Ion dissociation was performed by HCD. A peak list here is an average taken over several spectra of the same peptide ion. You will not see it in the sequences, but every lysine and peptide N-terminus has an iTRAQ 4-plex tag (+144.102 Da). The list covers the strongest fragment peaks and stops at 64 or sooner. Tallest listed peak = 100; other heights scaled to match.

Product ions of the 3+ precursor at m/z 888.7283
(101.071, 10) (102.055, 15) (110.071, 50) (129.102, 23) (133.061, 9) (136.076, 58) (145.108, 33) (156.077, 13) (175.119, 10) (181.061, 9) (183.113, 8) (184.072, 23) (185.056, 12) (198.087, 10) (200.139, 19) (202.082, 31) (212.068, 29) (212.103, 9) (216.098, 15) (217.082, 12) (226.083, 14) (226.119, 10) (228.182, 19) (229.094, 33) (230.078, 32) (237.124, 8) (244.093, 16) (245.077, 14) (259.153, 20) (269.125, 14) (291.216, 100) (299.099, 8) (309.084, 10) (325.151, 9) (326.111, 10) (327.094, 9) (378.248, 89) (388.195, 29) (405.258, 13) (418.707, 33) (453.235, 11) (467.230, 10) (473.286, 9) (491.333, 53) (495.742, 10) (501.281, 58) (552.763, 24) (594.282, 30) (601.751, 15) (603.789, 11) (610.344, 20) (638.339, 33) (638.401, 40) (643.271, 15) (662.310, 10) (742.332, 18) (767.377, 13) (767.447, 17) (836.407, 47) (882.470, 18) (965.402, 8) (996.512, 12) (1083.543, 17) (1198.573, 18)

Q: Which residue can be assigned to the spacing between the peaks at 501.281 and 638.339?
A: They sit 137.058 apart, and that matches histidine (H) (residue mass 137.059).

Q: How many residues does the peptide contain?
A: Residue count: 20.

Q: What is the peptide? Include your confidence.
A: NELHES[+79.9663]PGNTYDSNDEFLSK
Match confidence: 0.99
Also possible: n/a

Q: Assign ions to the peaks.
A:
| m/z | ion |
|---|---|
| 102.055 | immonium E |
| 110.071 | immonium H |
| 136.076 | immonium Y |
| 145.108 | cleaved tag |
| 184.072 | internal-SN-H2O |
| 198.087 | internal-NT-H2O |
| 202.082 | internal-SN |
| 216.098 | internal-NT |
| 217.082 | internal-DE-CO |
| 230.078 | internal-ND |
| 245.077 | internal-DE |
| 259.153 | b1 |
| 269.125 | internal-PGN |
| 291.216 | y1 |
| 378.248 | y2 |
| 388.195 | b2 |
| 418.707 | b6-H3PO4++ |
| 467.230 | b7-H3PO4++ |
| 473.286 | a3 |
| 491.333 | y3 |
| 495.742 | b8-H3PO4++ |
| 501.281 | b3 |
| 552.763 | b9-H3PO4++ |
| 601.751 | b9++ |
| 610.344 | a4 |
| 638.339 | b4 |
| 638.401 | y4 |
| 643.271 | b10-H2O++ |
| 742.332 | b12-H3PO4++ |
| 767.377 | b5 |
| 767.447 | y5 |
| 836.407 | b6-H3PO4 |
| 882.470 | y6 |
| 996.512 | y7 |
| 1083.543 | y8 |
| 1198.573 | y9 |

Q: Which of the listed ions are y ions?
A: y1, y2, y3, y4, y5, y6, y7, y8 and y9.

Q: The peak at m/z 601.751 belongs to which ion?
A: Ion: b9++. m/z: 601.751. Corresponds to the first 9 residues (NELHESPGN), charge 2+.

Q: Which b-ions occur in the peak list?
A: b1, b2, b3, b4, b5 and b9.